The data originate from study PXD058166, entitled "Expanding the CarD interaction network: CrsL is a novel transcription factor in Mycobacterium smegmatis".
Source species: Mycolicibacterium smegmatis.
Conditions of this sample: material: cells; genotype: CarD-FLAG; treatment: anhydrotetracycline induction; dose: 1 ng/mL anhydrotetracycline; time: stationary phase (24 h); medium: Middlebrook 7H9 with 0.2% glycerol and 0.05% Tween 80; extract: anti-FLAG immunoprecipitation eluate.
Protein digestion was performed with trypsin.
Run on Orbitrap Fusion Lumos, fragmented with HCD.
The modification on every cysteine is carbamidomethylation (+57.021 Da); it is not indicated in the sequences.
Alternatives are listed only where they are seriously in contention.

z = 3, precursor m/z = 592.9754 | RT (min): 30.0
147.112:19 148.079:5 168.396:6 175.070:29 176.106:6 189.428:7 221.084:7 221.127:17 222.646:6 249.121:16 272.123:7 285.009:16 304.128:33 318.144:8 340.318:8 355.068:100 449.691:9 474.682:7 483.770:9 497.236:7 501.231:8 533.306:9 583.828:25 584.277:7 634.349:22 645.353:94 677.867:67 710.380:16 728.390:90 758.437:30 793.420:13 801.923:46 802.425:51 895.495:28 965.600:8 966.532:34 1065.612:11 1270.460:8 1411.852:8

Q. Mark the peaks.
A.
| m/z | ion |
|---|---|
| 147.112 | y1 |
| 645.353 | y7 |
| 758.437 | y8 |
| 895.495 | y9 |
| 966.532 | y10 |
| 483.770 | y10++ |
| 533.306 | y11++ |
| 583.828 | y12++ |
| 634.349 | y13++ |
| 677.867 | y14++ |
| 728.390 | y15++ |
| 801.923 | y16++ |
| 175.070 | b2 |
| 304.128 | b3-H2O |
| 501.231 | b10-H2O++ |
| 221.127 | int FT-CO |
| 249.121 | int FT |
| 802.425 | y16++ M+1 |

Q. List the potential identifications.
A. SSFTSTTVAHLPSGASVK (prob. 0.99)

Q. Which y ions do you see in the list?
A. y1, y7, y8, y9, y10, y11, y12, y13, y14, y15 and y16.

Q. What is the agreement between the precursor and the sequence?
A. We calculate m/z 592.9757, so the error is -0.6 ppm.